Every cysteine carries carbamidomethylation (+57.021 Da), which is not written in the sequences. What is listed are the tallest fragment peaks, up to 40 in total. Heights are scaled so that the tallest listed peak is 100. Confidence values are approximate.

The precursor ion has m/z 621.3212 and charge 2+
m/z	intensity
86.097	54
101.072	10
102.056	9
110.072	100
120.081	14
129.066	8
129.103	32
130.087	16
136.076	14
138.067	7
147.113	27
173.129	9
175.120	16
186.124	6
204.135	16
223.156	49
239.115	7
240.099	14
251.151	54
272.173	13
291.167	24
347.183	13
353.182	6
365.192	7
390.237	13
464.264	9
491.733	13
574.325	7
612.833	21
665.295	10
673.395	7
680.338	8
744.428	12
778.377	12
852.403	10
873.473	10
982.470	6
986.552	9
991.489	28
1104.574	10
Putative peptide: HLNVLCDVSGK
Est. probability: 99%
Could also be: n/a
Chemical formula: C52H88N16O17S
Monoisotopic mass: 1240.6234 Da
Precursor mass error: +3.6 ppm
Explained intensity: 69%
Cleavages seen: 9 of 10
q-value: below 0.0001
Source protein: Dedicator of cytokinesis protein 8 (DOCK8, Q8NF50)
Position in protein: 181-191
Organism: Homo sapiens
Order not fixed by the main ion series: C6-D7
Peak labels:
86.10	imm. L/I
110.07	imm. H
129.10	y1-H2O
130.09	y1-NH3
147.11	y1
186.12	y2-H2O
204.14	y2
223.16	a2
251.15	b2
291.17	y3
347.18	b3-H2O
365.19	b3
390.24	y4
464.26	b4
665.30	y6
778.38	y7
852.40	b7
991.49	y9
1104.57	y10
Probably co-isolated: QQLEAVNEAIK/2 at m/z 621.84, with y5 574.33, y7 744.43, y8 873.47, y9 986.55

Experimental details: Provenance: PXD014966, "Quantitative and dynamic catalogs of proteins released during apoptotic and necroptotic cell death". Species of origin: Homo sapiens. Sample conditions: time: 3 h; method: label-free. Digestion enzyme: trypsin. Fragmented by HCD.